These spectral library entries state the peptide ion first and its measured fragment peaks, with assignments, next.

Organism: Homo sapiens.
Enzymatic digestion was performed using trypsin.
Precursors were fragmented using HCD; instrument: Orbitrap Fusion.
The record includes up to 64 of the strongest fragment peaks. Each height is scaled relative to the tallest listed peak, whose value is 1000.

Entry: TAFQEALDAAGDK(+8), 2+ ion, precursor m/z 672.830
897.441=1000 "y9"
768.397=781 "y8"
120.081=683 "imm. F"
1008.469=425 "y10-NH3"
276.134=407 "int. FQ"
584.276=398 "y6"
469.248=385 "y5"
697.362=374 "y7"
1025.507=349 "y10"
145.097=314 "a2"
1172.569=261 "y11"
173.092=241 "b2"
504.250=225 "y10-H2O++"
398.212=213 "y4"
165.101=190
327.174=188 "y3"
1007.481=183 "y10-H2O"
879.432=159 "y9-H2O"
259.106=101
141.301=90
1271.980=83
392.794=82
141.255=81
392.554=79
174.383=78
191.117=74
240.399=71
455.774=71
429.099=70
313.916=68
351.228=67
179.711=61
161.337=55
162.209=54
161.882=53
132.320=51
145.108=50
Reliability: 99%

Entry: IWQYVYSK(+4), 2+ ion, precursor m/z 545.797
791.428=1000 "y6"
141.102=978
774.396=632 "y6-NH3"
272.175=568 "a2"
663.366=505 "y5"
401.234=474 "y3"
210.026=471
977.506=426 "y7"
300.170=381 "b2"
159.091=346 "imm. W"
136.075=323 "imm. Y"
500.302=320 "y4"
773.412=300 "y6-H2O"
120.080=240
173.454=239
391.198=217 "int. QYV"
238.169=212 "y2"
478.208=208 "int. WQY"
536.349=189
187.107=171
315.144=169 "int. WQ"
187.087=164
292.128=164 "int. QY"
183.014=162
151.137=151 "y1"
129.101=146
132.080=146
790.420=145
664.360=142
141.143=139
133.127=139 "y1-H2O"
240.109=137
298.118=131
187.914=130
170.060=130
220.160=129 "y2-H2O"
751.645=125
392.011=125
288.003=113
141.114=110
137.115=109
175.120=100
237.162=98
154.572=98
201.121=96
162.021=93
141.118=83
141.372=82
141.067=80
Reliability: 99%

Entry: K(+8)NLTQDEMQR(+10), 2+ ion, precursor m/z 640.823
917.404=1000 "y7"
1144.539=945 "y9"
1030.479=733 "y8"
543.331=689
137.117=551
816.354=336 "y6"
688.293=311 "y5"
573.269=288 "y4"
632.305=277 "precursor-NH3++"
185.127=242 "y1"
1156.501=234
210.024=189
623.331=178
444.220=175 "y3"
142.702=164
233.135=157
463.286=155
346.231=146 "b3-H2O"
534.321=146
308.699=137
234.133=132 "b2-NH3"
631.813=127 "precursor-H2O++"
608.520=120
586.050=119
878.493=116
211.002=103
691.346=103 "b6-NH3"
513.310=101
174.128=86
125.373=86
142.804=84
166.420=83
142.718=83
133.640=82
138.074=80
125.496=78
133.667=67
Reliability: 99%

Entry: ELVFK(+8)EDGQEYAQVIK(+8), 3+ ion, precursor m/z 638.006
1049.483=1000
120.081=896 "imm. F"
215.139=896 "a2"
136.076=786 "imm. Y"
729.439=718 "y6"
199.181=698
137.116=691 "y1-H2O"
210.025=635
566.376=536 "y5"
858.480=489 "y7"
197.129=398
692.328=384
243.134=340 "b2"
268.211=326 "y2"
155.127=318 "y1"
597.878=313
786.409=306 "y13++ isotope"
428.140=303
785.913=289 "y13++"
448.204=285
594.874=279
367.279=255 "y3"
851.433=254 "b7-H2O"
427.050=234
712.373=234 "y12++"
561.289=227
920.441=226
1287.624=222 "y11"
363.165=221 "int. YAQ"
227.174=207
284.184=205 "int. FK(+8)"
219.148=203
801.485=196
137.103=188
835.935=188
602.300=186
713.344=173
703.863=169 "y12-NH3++"
495.338=166 "y4"
925.482=159
225.123=149 "b2-H2O"
791.402=149
714.330=146
299.172=141 "int. AQV"
696.307=139
462.234=137 "int. YAQV"
200.103=136 "int. AQ"
324.191=135 "b3-H2O"
777.396=131 "y13-NH3++"
185.164=131
1158.587=131 "y10"
365.264=130
248.148=129
234.025=127
629.306=122
695.317=122
1115.519=120
1031.473=119
718.392=118
159.113=116
722.385=113
842.380=113
201.125=112
750.384=107
Reliability: 99%

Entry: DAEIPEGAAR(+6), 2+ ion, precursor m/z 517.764
606.331=1000 "y6"
819.384=671
187.144=660
706.298=425
577.259=363
316.114=317 "b3"
215.139=309
187.072=189 "b2"
159.076=142 "a2"
719.408=117 "y7"
303.669=81 "y6++"
262.151=77
500.308=71
334.211=71
380.234=68 "y4"
688.289=65
210.025=63
589.306=57 "y6-NH3"
432.723=56
391.192=54
243.134=53
432.223=51
390.755=51
136.076=49
536.327=47
605.326=46
848.453=46 "y8"
129.102=43
137.116=42
471.293=41
143.118=40
766.381=37
921.460=37
676.325=37
133.127=36
197.129=36
663.382=35
181.139=35 "y1"
667.412=34
508.748=33
707.436=32
720.425=31
930.468=31
175.119=30
199.180=29
588.316=29 "y6-H2O"
288.120=27 "a3"
509.277=26 "y5"
142.122=25
328.227=25
689.277=25
147.113=25
169.134=24
563.241=24
298.105=23 "b3-H2O"
391.250=23
791.434=22
887.664=22
801.358=22
141.987=21
384.322=20
706.418=20
266.150=20
241.565=20
Reliability: 95%

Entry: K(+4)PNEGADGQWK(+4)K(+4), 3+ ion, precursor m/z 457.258
133.127=1000 "y1-H2O"
611.368=574
654.419=559 "y5"
530.286=480 "b5"
469.338=456 "y3"
601.326=419 "b6"
212.103=402 "int. PN"
302.180=401
159.091=399 "imm. W"
769.446=383 "y6"
779.332=367
619.323=353 "y11++"
716.353=317 "b7"
327.711=317 "y5++"
319.204=300 "y5-NH3++"
897.507=291 "y8"
411.246=286
283.257=273 "y2"
151.138=269 "y1"
524.331=265
244.091=235 "int. NE"
301.114=212 "int. NEG"
175.120=200
230.181=182 "b2"
739.423=182
244.167=178
361.705=177
312.180=175
134.111=173 "y1-NH3"
272.174=171
1140.600=171 "y10"
513.263=155 "b5-NH3"
129.066=154 "int. GA"
665.297=153
341.146=151 "int. PNE"
1026.547=148 "y9"
580.376=148 "y4-NH3"
722.396=147
137.117=146
216.099=142 "int. NE-CO"
584.230=141 "int. PNEGAD"
473.270=141 "b4"
186.088=139 "int. GQ"
752.434=135
584.314=130
381.143=126
132.121=125
773.374=124 "b8"
620.335=124
147.077=122
398.173=120
469.207=119 "int. PNEGA"
129.102=117
167.082=110
385.225=107 "y6++"
344.225=106 "b3"
175.072=106
699.342=104
451.921=104
610.818=101 "y11-NH3++"
348.714=99
670.416=99
512.271=97 "b5-H2O"
570.803=97 "y10++"
Reliability: 99%